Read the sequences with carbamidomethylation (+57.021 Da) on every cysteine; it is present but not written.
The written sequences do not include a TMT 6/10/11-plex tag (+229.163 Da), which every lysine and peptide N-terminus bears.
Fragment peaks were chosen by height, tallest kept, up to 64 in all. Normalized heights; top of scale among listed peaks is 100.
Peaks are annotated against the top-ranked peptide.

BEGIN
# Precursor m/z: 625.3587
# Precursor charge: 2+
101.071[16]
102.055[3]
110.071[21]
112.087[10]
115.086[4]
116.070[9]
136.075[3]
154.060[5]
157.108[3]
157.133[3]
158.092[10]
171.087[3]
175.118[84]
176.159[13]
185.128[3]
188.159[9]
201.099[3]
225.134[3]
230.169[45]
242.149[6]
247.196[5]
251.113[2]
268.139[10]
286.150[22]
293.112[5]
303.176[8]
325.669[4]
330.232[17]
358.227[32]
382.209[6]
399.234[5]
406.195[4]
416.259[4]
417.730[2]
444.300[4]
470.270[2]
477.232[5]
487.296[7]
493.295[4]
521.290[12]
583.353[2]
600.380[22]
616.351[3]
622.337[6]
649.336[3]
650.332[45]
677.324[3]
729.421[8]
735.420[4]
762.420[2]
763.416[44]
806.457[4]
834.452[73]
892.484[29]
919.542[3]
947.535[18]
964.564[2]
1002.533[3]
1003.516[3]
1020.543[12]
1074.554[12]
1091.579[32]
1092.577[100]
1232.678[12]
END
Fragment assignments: 175.12 -> y1 +R, 303.18 -> y2 +Q, 416.26 -> y3 +I, 487.30 -> y4 +A, 600.38 -> y5 +L, 729.42 -> y6 +E, 892.48 -> y7 +Y, 358.23 -> b1 +Q, 521.29 -> b2 +Y, 650.33 -> b3 +E, 763.42 -> b4 +L, 834.45 -> b5 +A, 947.54 -> b6 +I, 157.11 -> y1-H2O, 158.09 -> y1-NH3, 286.15 -> y2-NH3, 399.23 -> y3-NH3, 470.27 -> y4-NH3, 583.35 -> y5-NH3, 330.23 -> a1, 493.30 -> a2, 622.34 -> a3, 735.42 -> a4, 806.46 -> a5, 919.54 -> a6, 616.35 -> p-H2O²⁺, 157.13 -> internal LA-CO, 185.13 -> internal LA, 242.15 -> internal IQ, 293.11 -> internal YE, 406.20 -> internal YEL, 477.23 -> internal YELA, 101.07 -> Q immonium, 102.06 -> E immonium, 112.09 -> R-NH3 immonium, 136.08 -> Y immonium, 230.17 -> whole tag
Match: QYELAIQR (confidence 0.75); alternatively another sequence or form (confidence 0.25)

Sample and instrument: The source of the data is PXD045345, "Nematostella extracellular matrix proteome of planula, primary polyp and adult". The biological material was derived from Nematostella vectensis. Recorded for this sample: material: decellularized mesoglea (extracellular matrix). Digestion: trypsin. Mass spectrometer: Q Exactive.